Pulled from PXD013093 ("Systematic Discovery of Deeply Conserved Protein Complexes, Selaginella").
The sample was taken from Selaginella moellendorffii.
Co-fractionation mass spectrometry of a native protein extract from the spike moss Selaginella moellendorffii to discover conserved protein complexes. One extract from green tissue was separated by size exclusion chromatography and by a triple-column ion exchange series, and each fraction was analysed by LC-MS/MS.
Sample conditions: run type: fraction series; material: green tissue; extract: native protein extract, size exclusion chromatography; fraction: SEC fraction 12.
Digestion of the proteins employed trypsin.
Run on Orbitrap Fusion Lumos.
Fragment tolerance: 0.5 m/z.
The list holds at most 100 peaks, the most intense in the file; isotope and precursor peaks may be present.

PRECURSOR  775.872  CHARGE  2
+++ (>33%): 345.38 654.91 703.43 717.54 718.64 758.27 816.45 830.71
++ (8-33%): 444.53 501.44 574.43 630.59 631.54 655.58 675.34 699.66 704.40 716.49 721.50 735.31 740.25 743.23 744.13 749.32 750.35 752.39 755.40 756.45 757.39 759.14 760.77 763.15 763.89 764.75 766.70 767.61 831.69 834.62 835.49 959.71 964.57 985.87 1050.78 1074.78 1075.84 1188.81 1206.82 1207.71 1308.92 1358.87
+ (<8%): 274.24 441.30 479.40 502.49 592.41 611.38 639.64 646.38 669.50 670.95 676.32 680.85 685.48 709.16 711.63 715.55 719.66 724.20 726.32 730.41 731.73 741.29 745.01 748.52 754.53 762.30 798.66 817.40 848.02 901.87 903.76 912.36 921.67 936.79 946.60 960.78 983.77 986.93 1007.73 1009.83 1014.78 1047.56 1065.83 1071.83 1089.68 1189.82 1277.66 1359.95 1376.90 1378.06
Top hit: ELSM[Oxidation]DEISEGVAVR - near certain
Modifications: oxidation on M4
Chemical formula: C63H107N17O26S
Intensity explained: 57%
Backbone bonds with an ion: 12 of 13
Precursor neutral mass: 1549.729 Da
Order taken from the database: S3-M4
Fragment matches:
ion	m/z
y2	274.24
y3	345.38
y4	444.53
y5	501.44
y5 M+1	502.49
b5-H2O	574.43
b5	592.41
y6	630.59
y6 M+1	631.54
y12++	654.91
y7-H2O	699.66
b6-H2O	703.43
b6-H2O M+1	704.40
y13++	711.63
y7	717.54
y7 M+1	718.64
b6	721.50
b7-H2O	816.45
b7-H2O M+1	817.40
y8	830.71
y8 M+1	831.69
b7	834.62
b7 M+1	835.49
b8	921.67
y9	959.71
y9 M+1	960.78
b9	1050.78
y10	1074.78
y10 M+1	1075.84
b10-H2O	1089.68
b11-H2O	1188.81
b11-H2O M+1	1189.82
b11	1206.82
b11 M+1	1207.71
b12	1277.66
y12	1308.92
b13-H2O	1358.87
b13-H2O M+1	1359.95
b13	1376.90
b13 M+1	1378.06